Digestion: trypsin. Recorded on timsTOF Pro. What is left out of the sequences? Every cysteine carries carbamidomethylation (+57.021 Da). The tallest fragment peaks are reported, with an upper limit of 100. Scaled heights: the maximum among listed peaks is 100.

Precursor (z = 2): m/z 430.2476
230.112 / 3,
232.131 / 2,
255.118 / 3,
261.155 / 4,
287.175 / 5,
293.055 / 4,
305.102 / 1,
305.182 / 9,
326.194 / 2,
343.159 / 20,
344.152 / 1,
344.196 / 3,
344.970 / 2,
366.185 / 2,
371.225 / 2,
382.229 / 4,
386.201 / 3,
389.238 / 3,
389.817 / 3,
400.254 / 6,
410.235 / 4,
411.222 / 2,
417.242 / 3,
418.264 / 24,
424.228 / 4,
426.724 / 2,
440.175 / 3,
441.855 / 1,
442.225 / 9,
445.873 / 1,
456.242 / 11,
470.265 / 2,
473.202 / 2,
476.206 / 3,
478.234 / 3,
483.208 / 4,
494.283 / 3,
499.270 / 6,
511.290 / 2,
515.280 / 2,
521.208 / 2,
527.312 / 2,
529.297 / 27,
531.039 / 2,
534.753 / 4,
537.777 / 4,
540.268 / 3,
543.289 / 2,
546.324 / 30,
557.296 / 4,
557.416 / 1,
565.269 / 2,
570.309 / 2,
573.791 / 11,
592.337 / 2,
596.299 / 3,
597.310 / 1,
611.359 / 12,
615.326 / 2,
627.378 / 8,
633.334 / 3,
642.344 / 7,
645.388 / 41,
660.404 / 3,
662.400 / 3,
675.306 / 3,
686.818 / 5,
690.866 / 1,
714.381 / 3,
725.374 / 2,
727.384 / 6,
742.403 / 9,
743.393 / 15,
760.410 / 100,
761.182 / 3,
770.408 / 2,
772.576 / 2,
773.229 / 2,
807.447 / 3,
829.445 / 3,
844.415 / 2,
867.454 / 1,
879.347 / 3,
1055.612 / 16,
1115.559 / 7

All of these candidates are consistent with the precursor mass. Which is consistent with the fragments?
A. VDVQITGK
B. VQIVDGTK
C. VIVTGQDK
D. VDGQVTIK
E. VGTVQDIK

A fits best. b and y ions matched: 6 for A, 2 for B, 1 for C, 2 for D and 1 for E.

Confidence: firm, 98%
Assigned peaks: 287.175 y3-H2O, 305.182 y3, 343.159 internal DVQ, 400.254 y4-H2O, 418.264 y4, 442.225 b4, 456.242 internal DVQI, 529.297 y5-NH3, 546.324 y5, 627.378 y6-H2O, 645.388 y6, 742.403 y7-H2O, 743.393 y7-NH3, 760.410 y7